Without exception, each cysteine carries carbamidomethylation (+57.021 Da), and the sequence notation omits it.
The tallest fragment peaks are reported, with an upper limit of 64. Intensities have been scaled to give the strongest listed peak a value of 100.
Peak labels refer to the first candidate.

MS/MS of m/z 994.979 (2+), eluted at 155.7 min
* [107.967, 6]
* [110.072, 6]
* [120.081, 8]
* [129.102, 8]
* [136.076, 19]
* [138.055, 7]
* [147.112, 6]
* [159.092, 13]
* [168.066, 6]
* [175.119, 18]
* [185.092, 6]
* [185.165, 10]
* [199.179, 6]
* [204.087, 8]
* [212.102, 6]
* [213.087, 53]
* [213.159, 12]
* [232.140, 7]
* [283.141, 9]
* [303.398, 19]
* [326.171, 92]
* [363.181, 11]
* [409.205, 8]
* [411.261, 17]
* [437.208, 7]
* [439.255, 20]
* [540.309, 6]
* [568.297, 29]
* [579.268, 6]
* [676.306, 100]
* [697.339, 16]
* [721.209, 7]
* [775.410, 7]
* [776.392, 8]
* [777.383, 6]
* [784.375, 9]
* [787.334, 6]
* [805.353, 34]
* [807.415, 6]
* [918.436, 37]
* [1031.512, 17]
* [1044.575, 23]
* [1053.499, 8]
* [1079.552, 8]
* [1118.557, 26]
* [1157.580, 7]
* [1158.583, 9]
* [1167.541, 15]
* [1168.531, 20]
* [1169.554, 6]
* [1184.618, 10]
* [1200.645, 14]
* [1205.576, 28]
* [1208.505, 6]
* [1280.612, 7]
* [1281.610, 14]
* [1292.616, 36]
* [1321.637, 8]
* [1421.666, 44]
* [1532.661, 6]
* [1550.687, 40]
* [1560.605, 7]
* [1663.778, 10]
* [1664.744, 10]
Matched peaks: 175.119 y1 +R, 232.140 y2 +G, 363.181 y3 +M, 676.306 y6 +PSE, 805.353 y7 +E, 918.436 y8 +L, 1031.512 y9 +L, 1118.557 y10 +S, 1205.576 y11 +S, 1292.616 y12 +S, 1421.666 y13 +E, 1550.687 y14 +E, 1663.778 y15 +L, 213.087 b2 +PD, 326.171 b3 +L, 439.255 b4 +L, 568.297 b5 +E, 697.339 b6 +E, 784.375 b7 +S, 1184.618 b11, 787.334 y7-H2O, 1053.499 b10-H2O, 185.092 a2, 411.261 a4
Assignment: PDLLEESSSLLEPSEMGR - almost certain, 99%
Mods: none | Explained intensity: 65% | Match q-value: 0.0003 | Source protein: V-type proton ATPase 116 kDa subunit a 1 (ATP6V0A1, Q93050) | Residues: 145-162 | Taxon: Homo sapiens | Cleavage: one end was not made by the enzyme

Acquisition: The sample under study is from Homo sapiens. Sample details: material: brain tissue; clinical group: idiopathic Parkinson's disease. Protein cleavage by trypsin. Instrument used: Q Exactive HF. Fragmentation used: HCD.